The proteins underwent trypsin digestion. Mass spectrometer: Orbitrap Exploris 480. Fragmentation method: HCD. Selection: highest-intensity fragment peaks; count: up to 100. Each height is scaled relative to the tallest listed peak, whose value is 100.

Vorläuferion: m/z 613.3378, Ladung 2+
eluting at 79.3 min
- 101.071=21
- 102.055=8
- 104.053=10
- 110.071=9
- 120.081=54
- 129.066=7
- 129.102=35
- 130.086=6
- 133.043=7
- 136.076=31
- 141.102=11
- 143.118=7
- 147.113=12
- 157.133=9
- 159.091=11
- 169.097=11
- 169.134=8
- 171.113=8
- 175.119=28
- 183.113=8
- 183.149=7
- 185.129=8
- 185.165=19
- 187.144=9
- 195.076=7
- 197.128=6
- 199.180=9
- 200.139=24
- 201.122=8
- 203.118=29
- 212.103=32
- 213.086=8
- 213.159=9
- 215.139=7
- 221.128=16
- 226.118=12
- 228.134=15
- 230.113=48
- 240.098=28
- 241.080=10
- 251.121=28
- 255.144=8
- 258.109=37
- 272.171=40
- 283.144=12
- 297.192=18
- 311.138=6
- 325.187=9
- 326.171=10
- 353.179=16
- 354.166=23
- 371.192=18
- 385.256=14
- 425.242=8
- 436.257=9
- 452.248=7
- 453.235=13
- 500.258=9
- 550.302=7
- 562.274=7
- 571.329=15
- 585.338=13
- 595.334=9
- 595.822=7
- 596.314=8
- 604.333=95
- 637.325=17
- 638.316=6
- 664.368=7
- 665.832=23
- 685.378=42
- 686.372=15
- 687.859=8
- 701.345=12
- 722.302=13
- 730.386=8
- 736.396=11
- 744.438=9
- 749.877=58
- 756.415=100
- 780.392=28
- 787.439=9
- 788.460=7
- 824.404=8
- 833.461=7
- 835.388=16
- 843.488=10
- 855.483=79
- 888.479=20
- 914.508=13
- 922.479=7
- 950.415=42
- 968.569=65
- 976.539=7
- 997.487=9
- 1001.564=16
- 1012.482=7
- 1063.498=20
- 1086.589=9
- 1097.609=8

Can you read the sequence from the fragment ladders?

The precursor appears at m/z 613.3378 with charge 2+; its neutral mass is 1224.661 Da.

y series | from C-terminus | start H2O + H+ (19.018):
y1 175.119: +156.101 = R
y2 272.171: +97.052 = P
y3 385.256: +113.085 = L/I
y4 571.329: +186.073 = W
y5 685.378: +114.049 = N
y6 756.415: +71.037 = A
y7 855.483: +99.068 = V
y8 968.569: +113.086 = L/I
y9 1097.609: +129.040 = E
Gap between the last y ion and the whole peptide (MH+): 128.06 = Q

b ions: N-terminus first, starting mass one proton (1.007):
b2 258.109: +257.102 = perhaps A + W, or C(+57.02) + P, or E + Q (order unknown)
b3 371.192: +113.083 = L/I

The spectrum matches QEIVANWLPR, whose calculated mass is 1224.662 Da. These steps cannot tell L from I.

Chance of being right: 0.99
Peaks accounted for: [(101.071, "a1"), (102.055, "imm(E)"), (143.118, "internal VA-CO"), (159.091, "imm(W)"), (171.113, "internal VA"), (175.119, "y1"), (185.165, "internal IV-CO"), (213.159, "internal IV"), (230.113, "a2"), (240.098, "b2-H2O"), (241.080, "b2-NH3"), (255.144, "y2-NH3"), (258.109, "b2"), (272.171, "y2"), (353.179, "b3-H2O"), (354.166, "b3-NH3"), (371.192, "b3"), (385.256, "y3"), (452.248, "b4-H2O"), (453.235, "b4-NH3"), (571.329, "y4"), (604.333, "precursor-H2O++"), (637.325, "b6-H2O"), (638.316, "b6-NH3"), (685.378, "y5"), (756.415, "y6"), (855.483, "y7"), (968.569, "y8"), (1097.609, "y9")]
Looks chimeric with: AGTLPAGPLIDLC(cam)YSHR (3+), giving b2 129.066, y4 562.274, y5 722.302, y6 835.388, y7 950.415, y8 1063.498